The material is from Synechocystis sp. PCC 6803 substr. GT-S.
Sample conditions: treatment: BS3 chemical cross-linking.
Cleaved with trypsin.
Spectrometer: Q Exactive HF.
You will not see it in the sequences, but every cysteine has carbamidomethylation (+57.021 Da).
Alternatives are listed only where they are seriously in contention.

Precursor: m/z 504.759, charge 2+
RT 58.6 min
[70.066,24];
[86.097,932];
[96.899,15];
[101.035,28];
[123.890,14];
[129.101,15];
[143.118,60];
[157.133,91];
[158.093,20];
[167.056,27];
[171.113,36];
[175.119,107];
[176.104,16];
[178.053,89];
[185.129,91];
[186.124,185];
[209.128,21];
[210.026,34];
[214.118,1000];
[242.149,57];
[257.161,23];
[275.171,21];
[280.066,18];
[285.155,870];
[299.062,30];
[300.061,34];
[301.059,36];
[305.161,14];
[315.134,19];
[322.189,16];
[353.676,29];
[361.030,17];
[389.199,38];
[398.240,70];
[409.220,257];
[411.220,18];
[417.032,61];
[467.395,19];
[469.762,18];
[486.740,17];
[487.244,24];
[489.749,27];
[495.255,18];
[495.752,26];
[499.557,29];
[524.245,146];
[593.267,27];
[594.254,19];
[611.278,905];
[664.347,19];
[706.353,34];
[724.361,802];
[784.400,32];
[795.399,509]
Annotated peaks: immonium L/I (86.10), b1 (101.04), internal-LA-CO (157.13), y1-NH3 (158.09), y1 (175.12), internal-LA (185.13), a2 (186.12), b2 (214.12), a3 (257.16), b3 (285.16), y2-NH3 (305.16), y2 (322.19), y6-H2O++ (353.68), y7-H2O++ (389.20), b4 (398.24), y3 (409.22), p-H2O++ (495.75), y4 (524.25), y5-H2O (593.27), y5-NH3 (594.25), y5 (611.28), y6-H2O (706.35), y6 (724.36), y7 (795.40)
Assignment: [Carbamyl]-GLALSDSFR
Match confidence: very likely
Alternative assignments: none in contention
Mods: carbamylation on the N-terminus
Calculated mass: 1007.5036 Da
Matched intensity: 88%
Bond coverage: 8 of 8
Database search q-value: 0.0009
Species: Synechocystis sp.
Measured neutral mass: 1007.503 Da
Residues the ladder does not order: none